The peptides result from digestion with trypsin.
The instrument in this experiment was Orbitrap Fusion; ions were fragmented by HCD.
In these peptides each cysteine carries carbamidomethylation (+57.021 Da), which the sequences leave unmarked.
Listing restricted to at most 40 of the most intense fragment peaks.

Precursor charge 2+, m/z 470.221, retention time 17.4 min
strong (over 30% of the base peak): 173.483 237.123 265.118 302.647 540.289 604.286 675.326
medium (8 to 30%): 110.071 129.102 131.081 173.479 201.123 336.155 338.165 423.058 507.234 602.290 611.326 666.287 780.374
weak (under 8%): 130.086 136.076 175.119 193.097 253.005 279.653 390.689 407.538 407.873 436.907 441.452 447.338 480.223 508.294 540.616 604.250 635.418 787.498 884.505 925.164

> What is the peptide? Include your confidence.
TYAPANM(+15.99)R (prob. 99%)

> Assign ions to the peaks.
136.076 -> imm Y | 175.119 -> y1 | 237.123 -> a2 | 265.118 -> b2 | 302.647 -> y5(2+) | 336.155 -> b3 | 338.165 -> y6(2+) | 507.234 -> y4 | 540.289 -> y5-64 | 604.286 -> y5 | 611.326 -> y6-64 | 675.326 -> y6

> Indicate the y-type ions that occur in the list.
y1, y4, y5 and y6.

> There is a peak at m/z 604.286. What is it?
At m/z 604.286 the ion is y5, which denotes the last 5 residues (PANMR), charge 1+.

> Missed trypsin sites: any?
No missed cleavages.